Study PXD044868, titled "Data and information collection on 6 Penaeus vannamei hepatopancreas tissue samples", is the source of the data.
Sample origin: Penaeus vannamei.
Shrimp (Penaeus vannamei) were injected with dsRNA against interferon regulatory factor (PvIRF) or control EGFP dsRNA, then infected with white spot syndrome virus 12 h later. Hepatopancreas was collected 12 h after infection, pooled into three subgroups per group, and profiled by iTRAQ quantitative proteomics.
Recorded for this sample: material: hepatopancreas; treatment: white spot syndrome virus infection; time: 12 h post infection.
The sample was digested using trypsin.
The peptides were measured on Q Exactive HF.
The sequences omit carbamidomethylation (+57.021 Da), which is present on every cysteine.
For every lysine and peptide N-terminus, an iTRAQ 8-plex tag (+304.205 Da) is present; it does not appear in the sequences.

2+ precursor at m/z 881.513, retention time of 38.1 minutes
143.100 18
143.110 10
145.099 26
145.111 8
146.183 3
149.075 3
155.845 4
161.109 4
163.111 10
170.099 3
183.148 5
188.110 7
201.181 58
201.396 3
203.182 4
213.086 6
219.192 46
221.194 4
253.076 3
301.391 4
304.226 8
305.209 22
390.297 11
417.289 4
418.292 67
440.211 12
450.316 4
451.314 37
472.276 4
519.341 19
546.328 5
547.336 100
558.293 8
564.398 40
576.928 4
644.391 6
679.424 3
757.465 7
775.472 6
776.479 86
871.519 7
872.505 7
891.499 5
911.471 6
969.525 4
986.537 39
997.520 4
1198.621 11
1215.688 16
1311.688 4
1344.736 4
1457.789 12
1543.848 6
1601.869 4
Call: LEPINDPDLK 99%
PTMs: only the fixed ones | Molecular formula: C65[13C]14H132N18[15N]2O24 | Theoretical neutral mass: 1761.0134 Da | Explained intensity: 63% | Cleavages seen: 9 of 9 | Residues whose order the peaks leave open: none
Labelled peaks: 547.336 = b2 | 776.479 = y4 | 418.292 = b1 | 564.398 = y2 | 986.537 = b6 | 451.314 = y1 | 305.209 = intact tag | 519.341 = a2 | 1215.688 = y8 | 440.211 = internal PIND | 390.297 = a1 | 1198.621 = b8 | 757.465 = b4 | 871.519 = b5 | 872.505 = prec-H2O++ | 644.391 = b3 | 213.086 = internal DP | 891.499 = y5 | 1311.688 = b9 | 1344.736 = y9 | 969.525 = b6-NH3 | 679.424 = y3